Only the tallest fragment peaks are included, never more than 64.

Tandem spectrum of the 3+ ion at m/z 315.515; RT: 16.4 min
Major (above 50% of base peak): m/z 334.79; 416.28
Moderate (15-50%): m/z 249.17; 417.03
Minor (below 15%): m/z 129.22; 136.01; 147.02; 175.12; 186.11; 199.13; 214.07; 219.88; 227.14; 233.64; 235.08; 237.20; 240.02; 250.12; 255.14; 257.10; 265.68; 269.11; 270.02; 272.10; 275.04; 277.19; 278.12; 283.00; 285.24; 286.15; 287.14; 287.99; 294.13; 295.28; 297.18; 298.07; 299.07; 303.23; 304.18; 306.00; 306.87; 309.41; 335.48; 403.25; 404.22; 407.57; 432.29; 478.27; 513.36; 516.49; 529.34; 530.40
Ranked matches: {"IYVHEKR": "99%"}
Modified residues: none
Chemical formula: C43H69N13O11
Calculated mass: 943.5240 Da
Intensity explained: 61%
Cleavages seen: 4 of 6
Neutral mass: 943.523 Da
Stretches of unproven order: V3-E5
Labelled peaks: [(175.12, "y1"), (303.23, "y2"), (334.79, "y5(2+)"), (416.28, "y6(2+)"), (277.19, "b2"), (249.17, "a2"), (136.01, "immonium Y")]

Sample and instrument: The sample originates from Thermaerobacillus caldiproteolyticus. Experimental condition: strain: 1A02591; material: culture supernatant (secretome); medium: casein medium (0.3% casein, 0.2% yeast extract, artificial seawater, pH 7.5); time: 12 h growth at 55°C; extract: TCA/acetone precipitated proteins, trypsin digest; genome: JAEILW000000000. Protein cleavage by trypsin. Instrument: LTQ Orbitrap Elite; fragmentation: CID. MS2 resolution: low (0.5 m/z tolerance).